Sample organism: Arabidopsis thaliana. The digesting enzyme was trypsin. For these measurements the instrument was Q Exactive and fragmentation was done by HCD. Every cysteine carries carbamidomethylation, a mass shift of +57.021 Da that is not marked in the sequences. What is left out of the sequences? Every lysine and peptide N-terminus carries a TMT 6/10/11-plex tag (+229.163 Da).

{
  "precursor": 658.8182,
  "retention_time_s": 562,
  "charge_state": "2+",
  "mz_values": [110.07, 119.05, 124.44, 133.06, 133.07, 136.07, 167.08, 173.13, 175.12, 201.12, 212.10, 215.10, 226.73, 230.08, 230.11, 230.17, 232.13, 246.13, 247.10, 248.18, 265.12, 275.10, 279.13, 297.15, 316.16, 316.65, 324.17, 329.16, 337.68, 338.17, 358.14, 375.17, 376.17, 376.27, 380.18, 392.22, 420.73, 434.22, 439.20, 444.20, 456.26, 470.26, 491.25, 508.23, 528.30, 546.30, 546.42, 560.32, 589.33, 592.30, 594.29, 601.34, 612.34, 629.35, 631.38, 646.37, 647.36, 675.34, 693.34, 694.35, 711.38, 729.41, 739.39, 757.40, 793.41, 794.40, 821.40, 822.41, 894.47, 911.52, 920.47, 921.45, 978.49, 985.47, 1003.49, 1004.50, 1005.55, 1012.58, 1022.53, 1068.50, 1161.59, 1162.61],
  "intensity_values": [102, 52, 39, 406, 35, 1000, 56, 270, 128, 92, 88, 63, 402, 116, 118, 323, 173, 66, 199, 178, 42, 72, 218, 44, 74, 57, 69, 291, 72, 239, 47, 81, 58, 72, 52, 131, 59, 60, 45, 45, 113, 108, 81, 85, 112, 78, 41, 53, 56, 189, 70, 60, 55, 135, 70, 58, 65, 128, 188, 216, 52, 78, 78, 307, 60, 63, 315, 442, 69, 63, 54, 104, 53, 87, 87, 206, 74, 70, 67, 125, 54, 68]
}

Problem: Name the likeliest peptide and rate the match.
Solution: M[+15.9949]GGTTQYTVN
Confidence in the match: 99%

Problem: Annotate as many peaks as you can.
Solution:
- 133.06: y_1
- 136.07: imm Y
- 215.10: y_2-NH3
- 230.17: intact tag
- 232.13: y_2
- 434.22: b_2
- 491.25: b_3
- 528.30: b_4-CH4SO
- 592.30: b_4
- 629.35: b_5-CH4SO
- 675.34: b_5-H2O
- 693.34: b_5
- 757.40: b_6-CH4SO
- 793.41: a_6
- 821.40: b_6
- 920.47: b_7-CH4SO
- 1068.50: b_8-NH3

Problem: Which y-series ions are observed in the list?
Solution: y1 and y2.